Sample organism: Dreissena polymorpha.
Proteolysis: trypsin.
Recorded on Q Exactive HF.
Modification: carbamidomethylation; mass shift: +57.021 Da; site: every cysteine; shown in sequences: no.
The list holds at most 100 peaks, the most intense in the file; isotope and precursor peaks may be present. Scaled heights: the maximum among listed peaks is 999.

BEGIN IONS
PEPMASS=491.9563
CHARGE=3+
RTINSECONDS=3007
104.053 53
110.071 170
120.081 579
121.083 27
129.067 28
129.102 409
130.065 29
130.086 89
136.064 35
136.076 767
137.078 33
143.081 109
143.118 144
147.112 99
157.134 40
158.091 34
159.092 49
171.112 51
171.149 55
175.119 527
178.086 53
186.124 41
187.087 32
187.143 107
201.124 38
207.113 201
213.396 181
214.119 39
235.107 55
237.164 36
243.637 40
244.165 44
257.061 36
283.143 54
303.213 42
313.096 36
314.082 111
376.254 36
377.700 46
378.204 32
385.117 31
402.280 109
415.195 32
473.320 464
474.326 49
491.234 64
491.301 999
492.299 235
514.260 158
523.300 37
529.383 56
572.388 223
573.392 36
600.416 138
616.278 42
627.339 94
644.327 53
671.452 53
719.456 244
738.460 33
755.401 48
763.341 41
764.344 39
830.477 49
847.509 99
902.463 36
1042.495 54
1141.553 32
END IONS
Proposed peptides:
  DGKNVLQFVAVKR (99%)
Elemental formula: C66H112N20O18 | Bonds covered: 9 of 12 | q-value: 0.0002 | Protein: Nudix hydrolase domain-containing protein (DPMN_008342, A0A9D4MZ36) | Protein's organism: Dreissena polymorpha | Order not fixed by the main ion series: D1-N4
Interpreted peaks:
mz,ion
120.08,imm. F
121.08,imm. F 13C
143.12,VA-28 internal
158.09,y1-17
171.11,VA internal
175.12,y1
186.12,GK internal
214.12,NV internal
237.16,y4^2+
283.14,b3-18
303.21,y2
402.28,y3
415.20,b4
473.32,y4
474.33,y4 13C
514.26,b5
572.39,y5
573.39,y5 13C
627.34,b6
719.46,y6
755.40,b7
830.48,y7-17
847.51,y7
902.46,b8